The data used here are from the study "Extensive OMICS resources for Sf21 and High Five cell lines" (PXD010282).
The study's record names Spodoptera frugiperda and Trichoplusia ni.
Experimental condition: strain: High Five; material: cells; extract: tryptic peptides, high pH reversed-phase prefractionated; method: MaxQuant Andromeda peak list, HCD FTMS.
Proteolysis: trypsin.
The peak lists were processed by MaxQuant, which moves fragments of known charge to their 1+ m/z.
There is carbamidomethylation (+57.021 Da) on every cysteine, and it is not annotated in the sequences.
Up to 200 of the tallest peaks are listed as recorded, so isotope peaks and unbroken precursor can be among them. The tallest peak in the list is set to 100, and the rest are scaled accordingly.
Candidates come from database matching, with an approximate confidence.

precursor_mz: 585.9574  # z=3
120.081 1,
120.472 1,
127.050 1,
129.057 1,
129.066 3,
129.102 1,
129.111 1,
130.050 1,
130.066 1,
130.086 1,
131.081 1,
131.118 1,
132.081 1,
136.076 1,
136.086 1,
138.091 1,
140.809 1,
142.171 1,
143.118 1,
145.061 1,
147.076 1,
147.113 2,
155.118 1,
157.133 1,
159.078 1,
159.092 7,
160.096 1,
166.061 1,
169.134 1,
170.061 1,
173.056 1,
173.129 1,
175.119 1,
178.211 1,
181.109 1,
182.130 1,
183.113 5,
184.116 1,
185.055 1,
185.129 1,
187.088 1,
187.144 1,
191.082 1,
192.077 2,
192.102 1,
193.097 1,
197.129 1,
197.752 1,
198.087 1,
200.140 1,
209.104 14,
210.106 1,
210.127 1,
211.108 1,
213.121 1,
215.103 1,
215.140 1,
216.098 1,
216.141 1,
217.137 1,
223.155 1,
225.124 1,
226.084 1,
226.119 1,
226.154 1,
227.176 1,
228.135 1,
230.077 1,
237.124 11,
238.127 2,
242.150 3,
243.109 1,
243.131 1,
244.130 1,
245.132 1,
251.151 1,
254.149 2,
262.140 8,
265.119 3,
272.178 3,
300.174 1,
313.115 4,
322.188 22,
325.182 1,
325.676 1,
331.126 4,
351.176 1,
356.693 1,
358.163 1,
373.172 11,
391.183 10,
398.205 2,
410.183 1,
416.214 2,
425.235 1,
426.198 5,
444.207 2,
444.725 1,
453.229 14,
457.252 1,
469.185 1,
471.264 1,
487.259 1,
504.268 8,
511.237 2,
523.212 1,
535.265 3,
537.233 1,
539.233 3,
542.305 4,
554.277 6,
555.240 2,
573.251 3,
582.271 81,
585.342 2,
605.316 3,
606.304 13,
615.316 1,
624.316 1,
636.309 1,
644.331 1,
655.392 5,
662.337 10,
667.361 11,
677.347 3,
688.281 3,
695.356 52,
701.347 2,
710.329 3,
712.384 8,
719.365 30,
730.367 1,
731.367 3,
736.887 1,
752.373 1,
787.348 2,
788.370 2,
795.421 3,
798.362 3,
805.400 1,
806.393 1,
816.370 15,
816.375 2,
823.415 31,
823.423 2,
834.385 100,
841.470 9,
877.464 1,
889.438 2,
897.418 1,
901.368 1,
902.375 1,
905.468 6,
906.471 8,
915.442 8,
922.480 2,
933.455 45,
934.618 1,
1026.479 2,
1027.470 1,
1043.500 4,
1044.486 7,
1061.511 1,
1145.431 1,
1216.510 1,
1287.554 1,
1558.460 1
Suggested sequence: AHIMEIQVN[Deamidated]GGTIEDK (99%)
Elemental formula: C74H122N20O27S | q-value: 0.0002 | Precursor neutral mass: 1754.850 Da | Residues whose order the peaks leave open: A1-H2
Marked peaks: {"147.11": "y1", "262.14": "y2", "391.18": "y3", "504.27": "y4", "605.32": "y5", "662.34": "y6", "719.37": "y7", "834.39": "y8", "933.46": "y9", "1061.51": "y10", "209.10": "b2", "322.19": "b3", "453.23": "b4", "582.27": "b5", "695.36": "b6", "823.42": "b7", "922.48": "b8", "129.10": "y1-H2O", "130.09": "y1-NH3", "244.13": "y2-H2O", "373.17": "y3-H2O", "187.09": "y3-H2O^2", "644.33": "y6-H2O", "701.35": "y7-H2O", "351.18": "y7-H2O^2", "816.38": "y8-H2O", "915.44": "y9-H2O", "1043.50": "y10-H2O", "1044.49": "y10-NH3", "677.35": "b6-H2O", "805.40": "b7-H2O", "806.39": "b7-NH3", "181.11": "a2", "425.24": "a4", "554.28": "a5", "667.36": "a6", "795.42": "a7", "131.08": "int. GT-CO", "145.06": "int. N[Deamidated]G-CO", "159.08": "int. GT", "173.06": "int. N[Deamidated]G", "187.14": "int. TI-CO", "197.13": "int. TI-H2O", "198.09": "int. GGT-H2O", "200.14": "int. QV-CO", "215.10": "int. VN[Deamidated]", "215.14": "int. TI", "216.10": "int. GGT", "217.14": "int. IM-CO", "223.16": "int. HI-CO", "228.14": "int. QV", "230.08": "int. N[Deamidated]GG", "242.15": "int. IQ", "245.13": "int. IM", "251.15": "int. HI", "331.13": "int. N[Deamidated]GGT", "358.16": "int. IED", "487.26": "int. IMEI", "511.24": "int. HIME", "210.11": "b2 M+1", "216.14": "int. TI M+1"}